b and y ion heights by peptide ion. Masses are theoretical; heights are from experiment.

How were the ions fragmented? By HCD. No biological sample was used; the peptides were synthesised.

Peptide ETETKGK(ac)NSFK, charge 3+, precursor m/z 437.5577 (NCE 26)
147.113|0.13 y1
231.098|0.06 b2
294.181|0.04 y2
361.695|0.05 y6 2+
381.213|0.11 y3
425.743|0.52 y7 2+
476.267|1.00 y8 2+
495.256|0.19 y4
540.788|0.54 y9 2+
591.312|0.17 y10 2+
665.362|0.03 y5
722.383|0.39 y6
850.478|0.03 y7
951.526|0.01 y8

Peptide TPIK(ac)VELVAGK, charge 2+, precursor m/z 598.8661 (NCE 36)
147.113|0.32 y1
199.108|0.50 b2
204.134|0.85 y2
275.171|1.00 y3
312.192|0.23 b3
374.240|0.32 y4
443.274|0.02 y8 2+
482.297|0.41 b4
487.324|0.28 y5
499.816|0.14 y9 2+
548.342|0.90 y10 2+
581.366|0.19 b5
616.366|0.49 y6
710.408|0.31 b6
715.435|0.84 y7
823.492|0.21 b7
885.540|0.99 y8
922.561|0.03 b8
998.624|0.41 y9
1095.677|0.06 y10

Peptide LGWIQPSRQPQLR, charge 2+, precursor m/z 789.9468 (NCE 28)
175.119|1.00 y1
357.192|0.92 b3
470.276|0.29 b4
491.283|0.32 y8 2+
513.314|0.42 y4
555.312|0.13 y9 2+
598.335|0.37 b5
611.854|0.11 y10 2+
641.373|0.21 y5
646.349|0.11 b11 2+
702.891|0.16 b12 2+
704.894|0.11 y11 2+
733.405|0.16 y12 2+
938.521|0.18 b8
981.559|0.21 y8
1066.579|0.21 b9
1404.775|0.63 b12

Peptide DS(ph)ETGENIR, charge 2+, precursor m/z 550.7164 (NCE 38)
175.119|0.19 y1
283.033|0.02 b2
288.203|0.08 y2
345.182|0.03 y6 2+
402.246|0.24 y3
531.289|0.17 y4
588.310|1.00 y5
689.358|0.99 y6
818.400|0.06 y7

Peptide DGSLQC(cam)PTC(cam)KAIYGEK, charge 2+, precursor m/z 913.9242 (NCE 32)
147.113|0.14 y1
173.056|0.01 b2
260.088|0.39 b3
276.155|0.02 y2
333.177|0.30 y3
373.172|0.13 b4
496.240|0.36 y4
501.230|0.11 b5
583.797|0.06 y10 2+
609.324|0.12 y5
661.261|0.12 b6
663.813|0.21 y11 2+
680.361|0.10 y6
727.842|0.11 y12 2+
784.384|0.10 y13 2+
808.456|0.09 y7
827.900|0.09 y14 2+
856.411|0.24 y15 2+
968.487|0.10 y8
1019.392|0.03 b9
1069.535|0.06 y9
1166.587|1.00 y10
1218.524|0.10 b11
1326.618|0.45 y11
1331.608|0.13 b12
1454.677|0.10 y12
1494.672|0.02 b13

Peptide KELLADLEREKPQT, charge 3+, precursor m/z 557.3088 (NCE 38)
120.066|0.13 y1
248.124|0.13 y2
258.145|0.30 b2
345.177|1.00 y3
371.229|0.19 b3
379.711|0.06 y6 2+
473.272|0.09 y4
484.313|0.11 b4
500.775|0.26 y8 2+
555.350|0.04 b5
558.288|0.06 y9 2+
593.807|0.34 y10 2+
599.327|0.17 b10 2+
602.314|0.04 y5
650.349|0.36 y11 2+
663.375|0.06 b11 2+
670.377|0.21 b6
706.891|0.38 y12 2+
758.416|0.13 y6
771.412|0.40 y13 2+
887.458|0.15 y7
912.504|0.06 b8
1000.542|0.28 y8
1068.605|0.51 b9
1115.569|0.30 y9
1186.606|0.53 y10
1197.647|0.36 b10
1299.690|0.15 y11

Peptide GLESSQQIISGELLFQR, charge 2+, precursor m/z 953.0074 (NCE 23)
171.113|0.05 b2
175.119|0.12 y1
300.155|0.02 b3
303.178|0.21 y2
387.187|0.03 b4
450.246|0.43 y3
474.219|0.01 b5
563.330|0.26 y4
602.278|0.07 b6
676.414|0.21 y5
716.401|0.03 y12 2+
730.337|0.20 b7
759.917|0.03 y13 2+
803.433|0.09 y14 2+
805.457|0.08 y6
843.421|0.38 b8
862.478|0.43 y7
867.955|0.10 y15 2+
949.510|1.00 y8
956.505|0.38 b9
1043.537|0.17 b10
1062.594|0.85 y9
1100.558|0.02 b11
1175.678|0.41 y10
1229.601|0.09 b12
1303.737|0.25 y11
1342.685|0.12 b13
1431.795|0.11 y12
1455.769|0.19 b14
1518.828|0.06 y13
1602.837|0.07 b15
1605.859|0.05 y14
1730.896|0.04 b16

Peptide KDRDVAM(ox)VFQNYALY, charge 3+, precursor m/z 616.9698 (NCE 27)
182.081|0.77 y1
295.165|0.51 y2
366.202|0.02 y3
416.703|0.02 b7 2+
466.237|0.04 b8 2+
539.771|0.06 b9 2+
603.800|0.19 b10 2+
660.822|1.00 b11 2+
685.363|0.02 b6
742.354|0.44 b12 2+
777.872|0.85 b13 2+
832.398|0.03 b7
834.414|0.23 b14 2+
931.467|0.03 b8
1078.535|0.02 b9

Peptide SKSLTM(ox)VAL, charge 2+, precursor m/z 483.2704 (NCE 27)
132.102|0.63 y1
203.139|0.51 y2
216.134|0.16 b2
302.207|0.04 y3
303.166|0.02 b3
332.670|0.48 b6 2+
382.205|0.31 b7 2+
416.250|0.08 b4
417.723|0.13 b8 2+
449.243|0.02 y4
517.298|0.08 b5
550.291|0.04 y5
664.333|0.85 b6
763.402|1.00 b7
834.439|0.47 b8

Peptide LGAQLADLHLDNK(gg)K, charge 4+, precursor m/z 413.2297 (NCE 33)
147.113|0.24 y1
171.113|0.63 b2
242.150|0.39 b3
252.150|0.06 y3 2+
370.208|0.74 b4
389.251|0.23 y2
389.875|0.01 y9 3+
434.735|1.00 y6 2+
483.293|0.16 b5
491.277|0.46 y7 2+
503.294|0.33 y3
548.791|0.41 y8 2+
584.309|0.62 y9 2+
618.321|0.55 y4
640.852|0.21 y10 2+
669.357|0.03 b7
731.405|0.77 y5
740.399|0.05 y12 2+
868.464|0.26 y6
981.548|0.04 y7
1096.575|0.02 y8
1167.612|0.02 y9

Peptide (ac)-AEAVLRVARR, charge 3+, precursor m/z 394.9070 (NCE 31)
175.119|0.40 y1
243.098|0.17 b2
251.166|0.02 y4 2+
314.135|0.07 b3
329.217|0.03 y5 2+
385.759|0.19 y6 2+
402.257|0.02 y3
435.293|0.39 y7 2+
470.812|1.00 y8 2+
501.326|0.02 y4
504.801|0.03 b9 2+
535.333|0.93 y9 2+

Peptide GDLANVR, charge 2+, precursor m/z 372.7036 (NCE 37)
173.056|0.11 b2
175.119|0.41 y1
274.187|0.10 y2
286.140|0.02 b3
388.230|0.41 y3
459.267|1.00 y4
572.352|0.23 y5